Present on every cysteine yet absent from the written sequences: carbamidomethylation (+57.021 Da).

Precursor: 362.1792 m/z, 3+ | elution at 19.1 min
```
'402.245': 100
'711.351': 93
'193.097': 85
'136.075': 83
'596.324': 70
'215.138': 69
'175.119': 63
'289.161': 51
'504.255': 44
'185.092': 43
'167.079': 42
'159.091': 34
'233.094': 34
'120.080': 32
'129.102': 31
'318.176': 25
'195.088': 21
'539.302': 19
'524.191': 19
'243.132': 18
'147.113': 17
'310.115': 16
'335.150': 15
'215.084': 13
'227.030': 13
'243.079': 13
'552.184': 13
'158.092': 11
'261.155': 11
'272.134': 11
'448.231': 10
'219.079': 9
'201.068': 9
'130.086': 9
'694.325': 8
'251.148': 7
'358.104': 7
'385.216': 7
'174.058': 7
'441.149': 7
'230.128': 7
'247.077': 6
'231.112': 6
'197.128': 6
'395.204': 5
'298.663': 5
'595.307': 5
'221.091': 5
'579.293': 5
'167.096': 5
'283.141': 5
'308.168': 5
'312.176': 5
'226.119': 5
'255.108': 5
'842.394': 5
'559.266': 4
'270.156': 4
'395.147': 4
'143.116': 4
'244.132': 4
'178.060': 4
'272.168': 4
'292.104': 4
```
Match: LEMDGHLNR (confidence 0.99)
PTMs: none
Intensity explained: 45%
Bonds covered: 7 of 8
Protein: 45 kDa calcium-binding protein (SDF4, Q9BRK5)
Residues: 67-75
Measured neutral mass: 1083.516 Da
Order taken from the database: L1-E2
Peak annotations:
y1-NH3: 158.09
y1: 175.12
int(GH): 195.09
a2: 215.14
b2: 243.13
int(HL): 251.15
y4 2+: 270.16
y2-NH3: 272.13
y2: 289.16
y5 2+: 298.66
int(GHL): 308.17
int(DGH): 310.12
y3-NH3: 385.22
y3: 402.25
y4: 539.30
y5-NH3: 579.29
y5: 596.32
y6-NH3: 694.33
y6: 711.35
y7: 842.39

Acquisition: The sample was taken from Homo sapiens. Sample conditions: strain: HepG2-NTCP-K7; material: cell extract; time: 5 min; extract: streptavidin bead pull-down, urea elution. Proteins were subjected to digestion with trypsin. How were the spectra acquired? On Orbitrap Exploris 480, using HCD.